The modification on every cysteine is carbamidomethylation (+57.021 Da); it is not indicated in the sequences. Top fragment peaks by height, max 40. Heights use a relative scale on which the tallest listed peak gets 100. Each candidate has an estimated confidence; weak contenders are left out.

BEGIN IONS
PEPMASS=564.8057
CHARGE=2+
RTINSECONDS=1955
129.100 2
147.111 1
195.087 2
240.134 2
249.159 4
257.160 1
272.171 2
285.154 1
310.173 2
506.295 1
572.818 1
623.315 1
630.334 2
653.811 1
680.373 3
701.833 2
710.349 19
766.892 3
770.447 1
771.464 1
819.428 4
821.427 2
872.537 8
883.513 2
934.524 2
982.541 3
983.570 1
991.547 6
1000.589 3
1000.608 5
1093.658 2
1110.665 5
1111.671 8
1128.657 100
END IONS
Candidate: HGIDLSPVYK (prob. 90%)
PTMs: none
Chemical formula: C52H81N13O15
Mass error: -0.6 ppm
Intensity explained: 11%
Bond coverage: 6 of 9
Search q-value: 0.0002
Observed mass: 1127.597 Da
Order not fixed by the main ion series: D4-S6, P7-V8
What each peak is: 129.100 = y1-18, 147.111 = y1, 195.087 = b2, 310.173 = y2, 506.295 = y4, 623.315 = b6, 819.428 = b8, 821.427 = y7, 934.524 = y8, 991.547 = y9

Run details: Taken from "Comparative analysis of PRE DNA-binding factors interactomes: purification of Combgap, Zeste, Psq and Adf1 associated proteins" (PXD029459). Species: Drosophila melanogaster. Conditions of this sample: strain: S2 cells; material: nuclear extract; extract: immunoprecipitation eluate. enzyme=trypsin. Tandem mass spectra were obtained on Orbitrap Fusion Lumos.